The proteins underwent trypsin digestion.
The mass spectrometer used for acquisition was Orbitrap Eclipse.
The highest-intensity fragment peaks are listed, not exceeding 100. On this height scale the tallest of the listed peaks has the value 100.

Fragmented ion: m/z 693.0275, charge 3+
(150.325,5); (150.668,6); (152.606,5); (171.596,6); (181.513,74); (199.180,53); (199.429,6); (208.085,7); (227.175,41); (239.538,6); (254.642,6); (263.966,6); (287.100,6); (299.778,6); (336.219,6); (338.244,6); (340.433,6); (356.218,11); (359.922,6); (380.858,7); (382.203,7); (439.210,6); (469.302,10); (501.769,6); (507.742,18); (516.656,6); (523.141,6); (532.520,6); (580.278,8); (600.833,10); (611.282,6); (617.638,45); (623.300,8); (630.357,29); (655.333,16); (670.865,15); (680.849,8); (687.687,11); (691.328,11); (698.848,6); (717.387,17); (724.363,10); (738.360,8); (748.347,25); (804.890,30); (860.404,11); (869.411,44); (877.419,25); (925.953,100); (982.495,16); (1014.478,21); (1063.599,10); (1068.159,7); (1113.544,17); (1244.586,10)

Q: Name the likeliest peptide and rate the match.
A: LLLEINHMVHC[Carbamidomethyl]SPATVSR
Conf.: near certain

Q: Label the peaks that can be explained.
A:
630.357 → y(6)+
717.387 → y(7)+
877.419 → y(8)+
439.210 → y(8)++
1014.478 → y(9)+
507.742 → y(9)++
1113.544 → y(10)+
1244.586 → y(11)+
691.328 → y(12)++
748.347 → y(13)++
804.890 → y(14)++
869.411 → y(15)++
925.953 → y(16)++
617.638 → y(16)+++
982.495 → y(17)++
655.333 → y(17)+++
227.175 → b(2)+
469.302 → b(4)+
1063.599 → b(9)+
600.833 → b(10)++
680.849 → b(11)++
724.363 → b(12)++
199.180 → a(2)+
356.218 → internal LLE